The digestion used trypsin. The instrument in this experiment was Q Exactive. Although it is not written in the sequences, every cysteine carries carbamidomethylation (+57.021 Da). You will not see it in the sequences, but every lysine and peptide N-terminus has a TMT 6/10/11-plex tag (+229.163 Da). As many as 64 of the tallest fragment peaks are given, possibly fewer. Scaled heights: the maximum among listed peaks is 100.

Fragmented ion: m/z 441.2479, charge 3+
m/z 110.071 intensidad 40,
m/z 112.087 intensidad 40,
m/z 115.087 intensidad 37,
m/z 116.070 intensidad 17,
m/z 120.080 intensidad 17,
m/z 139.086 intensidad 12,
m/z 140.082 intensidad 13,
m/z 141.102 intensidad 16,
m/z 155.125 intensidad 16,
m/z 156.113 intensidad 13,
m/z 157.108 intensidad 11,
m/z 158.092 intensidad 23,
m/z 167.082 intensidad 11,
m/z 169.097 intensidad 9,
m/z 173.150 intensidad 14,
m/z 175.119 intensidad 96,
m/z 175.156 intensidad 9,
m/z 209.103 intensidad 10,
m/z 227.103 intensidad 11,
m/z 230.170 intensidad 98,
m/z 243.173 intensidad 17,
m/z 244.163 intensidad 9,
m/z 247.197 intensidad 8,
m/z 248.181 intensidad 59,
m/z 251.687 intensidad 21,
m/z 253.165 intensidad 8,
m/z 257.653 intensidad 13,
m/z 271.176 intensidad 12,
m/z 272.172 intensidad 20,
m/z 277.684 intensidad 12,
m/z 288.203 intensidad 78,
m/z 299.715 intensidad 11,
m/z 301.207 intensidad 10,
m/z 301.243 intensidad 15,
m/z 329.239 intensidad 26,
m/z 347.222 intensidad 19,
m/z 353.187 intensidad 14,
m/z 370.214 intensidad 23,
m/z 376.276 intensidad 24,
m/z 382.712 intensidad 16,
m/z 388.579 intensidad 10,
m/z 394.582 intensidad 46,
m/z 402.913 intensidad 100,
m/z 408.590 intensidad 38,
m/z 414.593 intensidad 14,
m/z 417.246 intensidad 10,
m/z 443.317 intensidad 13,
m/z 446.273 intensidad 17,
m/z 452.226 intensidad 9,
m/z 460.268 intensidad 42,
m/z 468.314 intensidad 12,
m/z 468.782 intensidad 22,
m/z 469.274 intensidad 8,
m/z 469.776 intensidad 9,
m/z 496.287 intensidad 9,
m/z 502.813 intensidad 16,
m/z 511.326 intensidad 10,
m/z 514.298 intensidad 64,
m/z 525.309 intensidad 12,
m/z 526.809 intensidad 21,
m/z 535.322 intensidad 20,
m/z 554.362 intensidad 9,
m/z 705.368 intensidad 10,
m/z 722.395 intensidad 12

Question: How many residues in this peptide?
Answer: Peptide length = 8 residues.

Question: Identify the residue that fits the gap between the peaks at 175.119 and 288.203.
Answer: Peak-to-peak difference 113.084; matches leucine or isoleucine (L/I), residue mass 113.084.

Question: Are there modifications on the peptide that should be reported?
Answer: Yes. What should be reported: phosphorylation on S3.

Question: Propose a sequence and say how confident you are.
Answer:
1) VRS[+79.9663]RPELR, probability 0.99

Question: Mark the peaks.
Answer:
m/z 175.119: y1+
m/z 288.203: y2+
m/z 417.246: y3+
m/z 514.298: y4+
m/z 257.653: y4++
m/z 329.239: b1+
m/z 243.173: b2++
m/z 157.108: y1-H2O+
m/z 158.092: y1-NH3+
m/z 271.176: y2-NH3+
m/z 496.287: y4-H2O+
m/z 370.214: y6-H3PO4++
m/z 468.314: b2-NH3+
m/z 554.362: b3-H3PO4+
m/z 277.684: b3-H3PO4++
m/z 468.782: b6-H3PO4++
m/z 301.243: a1+
m/z 408.590: precursor-H3PO4+++
m/z 112.087: imm(R-NH3)
m/z 230.170: tag ion

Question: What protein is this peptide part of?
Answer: Small ribosomal subunit protein mS31 (MRPS31, Q92665), residues 218 to 225.

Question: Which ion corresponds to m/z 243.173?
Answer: The m/z 243.173 peak is b2++, meaning the first 2 residues (VR), charge 2+.